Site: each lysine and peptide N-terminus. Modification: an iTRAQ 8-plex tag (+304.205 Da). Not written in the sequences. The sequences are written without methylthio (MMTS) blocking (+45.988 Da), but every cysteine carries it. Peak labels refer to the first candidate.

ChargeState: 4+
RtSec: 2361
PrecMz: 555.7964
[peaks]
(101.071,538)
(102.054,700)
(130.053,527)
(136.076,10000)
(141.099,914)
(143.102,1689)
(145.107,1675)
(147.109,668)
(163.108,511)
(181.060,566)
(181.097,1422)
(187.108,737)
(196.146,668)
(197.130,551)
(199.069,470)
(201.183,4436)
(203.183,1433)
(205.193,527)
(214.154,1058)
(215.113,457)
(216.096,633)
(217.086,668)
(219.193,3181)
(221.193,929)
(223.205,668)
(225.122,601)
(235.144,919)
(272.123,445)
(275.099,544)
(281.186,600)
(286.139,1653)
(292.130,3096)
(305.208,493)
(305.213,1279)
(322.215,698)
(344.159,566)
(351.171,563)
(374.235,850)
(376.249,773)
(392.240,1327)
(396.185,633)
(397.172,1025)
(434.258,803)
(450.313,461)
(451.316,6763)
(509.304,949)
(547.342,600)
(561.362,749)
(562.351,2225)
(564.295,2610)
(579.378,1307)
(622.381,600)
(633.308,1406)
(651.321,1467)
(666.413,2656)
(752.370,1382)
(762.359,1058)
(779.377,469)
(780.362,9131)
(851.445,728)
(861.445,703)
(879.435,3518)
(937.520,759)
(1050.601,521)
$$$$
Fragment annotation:
101.07  imm(Q)
102.05  imm(E)
136.08  imm(Y)
187.11  int VS
216.10  int SQ
272.12  int GDV
286.14  int LGD
292.13  int YQ
305.21  whole tag
374.24  y4-H2O 2+
392.24  b1
451.32  y1
561.36  y2-H2O
562.35  y2-NH3
564.30  b3
579.38  y2
633.31  b4-H2O
651.32  b4
666.41  y3
752.37  a5
762.36  b5-H2O
780.36  b5
879.44  b6
937.52  y6
1050.60  y7
Suggested sequence: SGDSEVYQLGDVSQK
ID confidence: 99%
Modified residues: only the fixed ones; Chemical formula: C81[13C]14H154N24[15N]2O34; Calculated monoisotopic mass: 2219.1531 Da; Precursor error: +1.5 ppm; Cleavages seen: 10 of 14; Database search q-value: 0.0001; Neutral mass: 2219.156 Da; Residues the ladder does not order: G2-D3, Y7-Q8, G10-V12

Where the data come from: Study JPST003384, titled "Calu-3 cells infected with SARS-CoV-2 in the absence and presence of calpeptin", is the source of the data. Source species: Homo sapiens. The proteins had been digested by trypsin. MS instrument: TripleTOF 5600.